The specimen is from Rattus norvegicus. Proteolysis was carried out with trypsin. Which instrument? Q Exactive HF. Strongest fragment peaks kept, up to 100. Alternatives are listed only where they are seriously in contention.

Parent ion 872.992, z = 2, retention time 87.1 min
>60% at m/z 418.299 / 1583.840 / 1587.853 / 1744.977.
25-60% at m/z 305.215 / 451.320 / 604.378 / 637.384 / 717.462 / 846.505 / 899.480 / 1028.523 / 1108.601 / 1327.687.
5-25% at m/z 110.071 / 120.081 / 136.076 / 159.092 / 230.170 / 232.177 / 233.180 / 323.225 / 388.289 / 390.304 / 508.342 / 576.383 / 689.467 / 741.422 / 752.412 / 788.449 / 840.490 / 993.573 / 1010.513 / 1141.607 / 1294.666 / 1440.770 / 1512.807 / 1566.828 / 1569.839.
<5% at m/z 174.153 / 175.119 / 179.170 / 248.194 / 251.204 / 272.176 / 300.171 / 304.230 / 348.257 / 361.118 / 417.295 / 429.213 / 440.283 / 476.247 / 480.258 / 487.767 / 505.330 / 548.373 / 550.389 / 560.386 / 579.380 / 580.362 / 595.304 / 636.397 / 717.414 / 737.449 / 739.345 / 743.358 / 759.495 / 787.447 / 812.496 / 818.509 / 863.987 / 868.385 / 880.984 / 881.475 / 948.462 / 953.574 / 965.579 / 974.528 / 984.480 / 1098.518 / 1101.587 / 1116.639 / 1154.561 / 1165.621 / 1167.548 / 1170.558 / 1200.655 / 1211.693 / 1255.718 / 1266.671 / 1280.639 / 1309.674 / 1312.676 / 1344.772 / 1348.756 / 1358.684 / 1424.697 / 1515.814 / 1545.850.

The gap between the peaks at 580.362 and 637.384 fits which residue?
Between the peaks lies a gap of 57.022, matching glycine (G), for which the residue mass is 57.021.

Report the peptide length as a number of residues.
9 residues.

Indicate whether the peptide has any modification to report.
Yes: a TMTpro tag on the N-terminus and a TMTpro tag on K9.

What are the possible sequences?
(tmtpro)-LWIEFDGEK(tmtpro)
Confidence: 99%

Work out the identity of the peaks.
120.081 = imm. F, 159.092 = imm. W, 272.176 = WI-CO internal, 300.171 = WI internal, 305.215 = intact tag, 390.304 = a(1), 418.299 = b(1), 429.213 = WIE internal, 451.320 = y(1), 576.383 = a(2), 580.362 = y(2), 604.378 = b(2), 637.384 = y(3), 689.467 = a(3), 717.462 = b(3), 752.412 = y(4), 818.509 = a(4), 846.505 = b(4), 863.987 = parent-H2O 2+, 881.475 = y(5)-H2O, 899.480 = y(5), 965.579 = a(5), 993.573 = b(5), 1010.513 = y(6)-H2O, 1028.523 = y(6), 1108.601 = b(6), 1141.607 = y(7), 1165.621 = b(7), 1266.671 = a(8), 1294.666 = b(8), 1309.674 = y(8)-H2O, 1327.687 = y(8), 1744.977 = parent

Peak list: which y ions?
y1, y2, y3, y4, y5, y6, y7 and y8.